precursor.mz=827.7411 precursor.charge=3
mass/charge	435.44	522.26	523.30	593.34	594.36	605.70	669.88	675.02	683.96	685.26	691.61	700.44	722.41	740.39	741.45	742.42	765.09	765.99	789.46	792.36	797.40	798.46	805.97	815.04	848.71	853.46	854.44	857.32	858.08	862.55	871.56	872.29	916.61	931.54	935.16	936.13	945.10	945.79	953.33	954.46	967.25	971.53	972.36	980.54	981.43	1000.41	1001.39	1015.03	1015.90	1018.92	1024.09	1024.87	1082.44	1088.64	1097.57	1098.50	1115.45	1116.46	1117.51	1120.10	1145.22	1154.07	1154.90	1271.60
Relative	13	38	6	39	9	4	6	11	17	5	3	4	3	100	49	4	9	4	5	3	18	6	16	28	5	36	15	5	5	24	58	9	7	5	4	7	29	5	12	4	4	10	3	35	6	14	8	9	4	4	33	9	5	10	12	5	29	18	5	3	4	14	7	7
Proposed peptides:
1. DKSDFGFGVEQGVDFIFASFIR (very strong)
Chemical formula: C116H165N27O34; Matched intensity: 76%
Fragment assignments: 435.44 (y3); 522.26 (y4); 523.30 (y4 M+1); 593.34 (y5); 594.36 (y5 M+1); 605.70 (b11 2+); 675.02 (b13-H2O 2+); 683.96 (b13 2+); 700.44 (y12 2+); 722.41 (y6-H2O); 740.39 (y6); 765.09 (y13 2+); 797.40 (b7); 798.46 (b7 M+1); 815.04 (b15 2+); 853.46 (y7); 862.55 (b16-H2O 2+); 871.56 (b16 2+); 916.61 (y16 2+); 945.10 (b17 2+ or y17 2+); 953.33 (b9); 954.46 (b9 M+1); 971.53 (b18-H2O 2+); 980.54 (b18 2+); 1000.41 (y8); 1001.39 (y8 M+1); 1015.03 (b19-H2O 2+); 1024.09 (b19 2+); 1082.44 (b10); 1088.64 (b20-H2O 2+); 1097.57 (b20 2+ or y9-H2O); 1115.45 (y9); 1116.46 (y9 M+1); 1154.07 (b21 2+); 1271.60 (y11)

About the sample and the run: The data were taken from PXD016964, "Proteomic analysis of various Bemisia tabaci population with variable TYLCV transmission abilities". The analysed material came from Bemisia tabaci. Sample details: material: whole adult insects; medium: cotton seedlings. Digestion: trypsin. The spectra were recorded on LTQ Orbitrap Velos. Fragment m/z values are accurate only to about 0.5.